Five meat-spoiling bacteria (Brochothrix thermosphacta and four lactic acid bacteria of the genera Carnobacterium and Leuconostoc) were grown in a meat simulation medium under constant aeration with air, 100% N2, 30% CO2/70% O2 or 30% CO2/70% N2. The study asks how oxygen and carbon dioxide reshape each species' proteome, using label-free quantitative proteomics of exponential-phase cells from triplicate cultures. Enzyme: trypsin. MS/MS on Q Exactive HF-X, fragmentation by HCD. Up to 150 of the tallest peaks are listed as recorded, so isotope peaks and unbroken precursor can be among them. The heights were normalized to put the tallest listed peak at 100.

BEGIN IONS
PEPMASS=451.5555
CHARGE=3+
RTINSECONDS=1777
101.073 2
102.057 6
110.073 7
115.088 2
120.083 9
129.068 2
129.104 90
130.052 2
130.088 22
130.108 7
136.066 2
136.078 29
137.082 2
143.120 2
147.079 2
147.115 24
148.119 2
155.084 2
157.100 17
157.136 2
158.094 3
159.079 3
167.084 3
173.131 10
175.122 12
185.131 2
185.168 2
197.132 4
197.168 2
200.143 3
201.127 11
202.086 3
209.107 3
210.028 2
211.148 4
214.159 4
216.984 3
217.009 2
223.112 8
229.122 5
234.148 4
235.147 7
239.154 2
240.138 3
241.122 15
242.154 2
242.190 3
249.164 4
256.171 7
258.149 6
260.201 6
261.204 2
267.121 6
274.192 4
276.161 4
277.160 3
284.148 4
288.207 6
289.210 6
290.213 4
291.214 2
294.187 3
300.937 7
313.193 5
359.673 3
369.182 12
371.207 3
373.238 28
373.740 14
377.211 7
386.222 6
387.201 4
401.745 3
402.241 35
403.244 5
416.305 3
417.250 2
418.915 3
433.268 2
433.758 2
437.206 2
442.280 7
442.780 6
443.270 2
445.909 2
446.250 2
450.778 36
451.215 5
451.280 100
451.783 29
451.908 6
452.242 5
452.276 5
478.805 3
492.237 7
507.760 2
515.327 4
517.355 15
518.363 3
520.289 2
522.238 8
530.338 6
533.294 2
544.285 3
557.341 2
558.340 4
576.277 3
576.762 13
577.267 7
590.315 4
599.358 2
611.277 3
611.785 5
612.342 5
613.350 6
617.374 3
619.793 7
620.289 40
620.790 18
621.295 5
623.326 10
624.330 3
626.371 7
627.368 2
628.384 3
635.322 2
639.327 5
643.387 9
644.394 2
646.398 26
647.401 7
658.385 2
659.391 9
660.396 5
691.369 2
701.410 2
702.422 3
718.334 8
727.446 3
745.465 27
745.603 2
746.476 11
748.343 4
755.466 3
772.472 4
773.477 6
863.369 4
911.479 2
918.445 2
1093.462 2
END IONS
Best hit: LSYRDPEN[+0.9840]TEK (prob. 99%)
Chemical formula: C57H89N15O23
Theoretical neutral mass: 1351.6256 Da
Error: +14.1 ppm
Explained intensity: 30%
Bonds covered: 8 of 10
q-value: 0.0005
Source protein: Threonine--tRNA ligase (thrS, A0A2X0S0J4)
Residues: 419-429
Protein's organism: Brochothrix thermosphacta
Order not shown by the fragments: Y3-R4, P6-E7
Ion assignments: 102.057 = imm(E), 129.104 = y1-H2O, 130.088 = y1-NH3, 130.108 = y1-H2O 13C, 136.078 = imm(Y), 137.082 = imm(Y) 13C, 147.115 = y1, 148.119 = y1 13C, 173.131 = a2, 201.127 = b2, 258.149 = y2-H2O, 276.161 = y2, 359.673 = y6(2+), 377.211 = y3, 492.237 = y4, 520.289 = b4, 522.238 = int(SYRD), 576.762 = y9(2+), 577.267 = y9(2+) 13C, 611.277 = y10-H2O(2+), 611.785 = y10-NH3(2+), 620.289 = y10(2+), 620.790 = y10(2+) 13C, 621.295 = y10(2+) 13C2, 635.322 = b5, 718.334 = y6